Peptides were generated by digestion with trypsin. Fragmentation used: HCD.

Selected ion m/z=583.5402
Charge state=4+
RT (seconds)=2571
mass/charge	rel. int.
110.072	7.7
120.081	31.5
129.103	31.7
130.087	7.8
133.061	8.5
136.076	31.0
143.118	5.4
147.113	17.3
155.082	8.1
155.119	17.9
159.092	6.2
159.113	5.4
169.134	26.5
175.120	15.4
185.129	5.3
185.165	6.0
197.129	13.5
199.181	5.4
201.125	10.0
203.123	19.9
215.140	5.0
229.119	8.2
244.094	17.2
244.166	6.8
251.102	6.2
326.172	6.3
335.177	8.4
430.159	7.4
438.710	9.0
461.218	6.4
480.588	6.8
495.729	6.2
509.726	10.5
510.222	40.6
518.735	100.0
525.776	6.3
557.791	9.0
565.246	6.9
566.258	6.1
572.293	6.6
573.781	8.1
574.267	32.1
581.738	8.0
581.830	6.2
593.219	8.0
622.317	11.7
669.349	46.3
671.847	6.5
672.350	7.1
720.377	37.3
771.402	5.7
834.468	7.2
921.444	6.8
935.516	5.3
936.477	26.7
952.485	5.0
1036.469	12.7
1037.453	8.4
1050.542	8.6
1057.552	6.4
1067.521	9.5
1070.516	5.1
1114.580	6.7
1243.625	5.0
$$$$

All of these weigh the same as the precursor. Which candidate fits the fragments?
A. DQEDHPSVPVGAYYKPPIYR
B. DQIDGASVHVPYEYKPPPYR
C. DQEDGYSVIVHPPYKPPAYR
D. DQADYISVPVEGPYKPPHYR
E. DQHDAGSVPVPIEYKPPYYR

The answer is D. b and y ions matched to peaks: 2 for A, 2 for B, 2 for C, 15 for D and 2 for E.

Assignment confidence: 0.99
Peak annotations: {"110.072": "immonium H", "136.076": "immonium Y", "175.120": "y1", "244.094": "b2", "326.172": "PVE internal", "335.177": "y5++", "430.159": "b4", "480.588": "y12+++", "557.791": "y9++", "572.293": "y4", "593.219": "b5", "622.317": "y10++", "669.349": "y5", "671.847": "y11++", "672.350": "y11++ isotope", "720.377": "y12++", "1057.552": "y8", "1070.516": "b10-H2O", "1114.580": "y9", "1243.625": "y10"}